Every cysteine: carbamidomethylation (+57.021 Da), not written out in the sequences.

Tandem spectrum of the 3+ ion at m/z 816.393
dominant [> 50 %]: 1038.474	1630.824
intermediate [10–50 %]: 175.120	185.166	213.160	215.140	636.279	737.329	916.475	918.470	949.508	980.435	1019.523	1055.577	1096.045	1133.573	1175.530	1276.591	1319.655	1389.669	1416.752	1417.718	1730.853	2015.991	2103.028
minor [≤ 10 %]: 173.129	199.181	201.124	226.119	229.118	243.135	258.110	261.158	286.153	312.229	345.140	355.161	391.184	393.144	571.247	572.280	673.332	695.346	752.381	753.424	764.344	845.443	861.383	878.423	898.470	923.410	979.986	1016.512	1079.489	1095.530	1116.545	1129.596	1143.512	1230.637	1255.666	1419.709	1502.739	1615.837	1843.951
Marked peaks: y9 (1038.474), y10 +H (1175.530), y11 +T (1276.591), y12 +L (1389.669), y12^2+ (695.346), y13 +L (1502.739), y14 +I (1615.837), y15 +D (1730.853), y16 +I (1843.951), y17^2+ +D (979.986), y18 +G (2015.991), y19 +S (2103.028), y20^2+ +S (1095.530), b3 +GAE (258.110), b4 +S (345.140), y8-18 (923.410)
Best candidate: GAESSGDIDILLTHPDFTSQSEK, very strong
Modified residues: none; Formula: C104H163N27O41; Bond coverage: 12 of 22; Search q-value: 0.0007; Protein: DNA polymerase beta (polb, Q6DRD3); Location: 183-205; Protein's organism: Danio rerio; Neutral mass: 2446.157 Da

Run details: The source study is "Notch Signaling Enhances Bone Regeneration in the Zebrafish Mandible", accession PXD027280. The biological material was derived from Danio rerio. Conditions of this sample: material: regenerating mandible tissue. The enzyme used for digestion was trypsin. Spectrometer: Q Exactive HF. Peaks come from MaxQuant's processed lists, in which most multiply charged fragments are given as 1+.